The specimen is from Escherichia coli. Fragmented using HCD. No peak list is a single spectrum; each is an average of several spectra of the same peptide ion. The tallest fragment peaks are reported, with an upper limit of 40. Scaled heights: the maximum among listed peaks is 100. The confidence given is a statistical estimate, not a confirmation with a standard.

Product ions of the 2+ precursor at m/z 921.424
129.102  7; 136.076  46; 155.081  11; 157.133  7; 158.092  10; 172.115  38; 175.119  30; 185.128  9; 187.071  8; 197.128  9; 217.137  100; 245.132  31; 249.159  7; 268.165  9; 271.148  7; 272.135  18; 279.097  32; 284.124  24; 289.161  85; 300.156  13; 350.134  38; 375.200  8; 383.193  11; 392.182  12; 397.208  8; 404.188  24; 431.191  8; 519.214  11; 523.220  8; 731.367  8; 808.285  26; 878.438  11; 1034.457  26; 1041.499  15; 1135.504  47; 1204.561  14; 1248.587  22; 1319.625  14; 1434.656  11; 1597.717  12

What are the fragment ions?
175.119 (y1), 289.161 (y2), 404.188 (y3), 519.214 (y4), 808.285 (y6), 1034.457 (y8), 1135.504 (y9), 1248.587 (y10), 1319.625 (y11), 1434.656 (y12), 1597.717 (y13), 245.132 (b2), 523.220 (b4), 158.092 (y1-NH3), 271.148 (y2-H2O), 272.135 (y2-NH3), 217.137 (a2), 157.133 (AL-CO internal), 185.128 (AL internal), 187.071 (DA internal), 279.097 (YD internal), 300.156 (DAL internal), 350.134 (YDA internal), 392.182 (IYD internal), 136.076 (immonium Y)

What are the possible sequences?
MIYDALTIIC[Carbamidomethyl]EDDNR
Reliability: confident

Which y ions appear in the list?
y1, y2, y3, y4, y6, y8, y9, y10, y11, y12 and y13.

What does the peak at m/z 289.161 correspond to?
Peak m/z 289.161 -> y2: the last 2 residues (NR), charge 1+.